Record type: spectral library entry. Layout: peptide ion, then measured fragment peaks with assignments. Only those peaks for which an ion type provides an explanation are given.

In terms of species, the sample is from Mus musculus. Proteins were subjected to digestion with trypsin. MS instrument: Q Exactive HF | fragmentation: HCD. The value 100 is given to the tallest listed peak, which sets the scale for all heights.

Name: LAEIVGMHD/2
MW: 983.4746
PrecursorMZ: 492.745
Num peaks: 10
157.134 78 a2
185.128 67 b2
253.093 13 y2-18
271.103 100 y2
314.171 27 b3
402.142 10 y3
459.166 41 y4
558.234 38 y5
671.320 11 y6
800.360 13 y7
Estimated confidence: 99%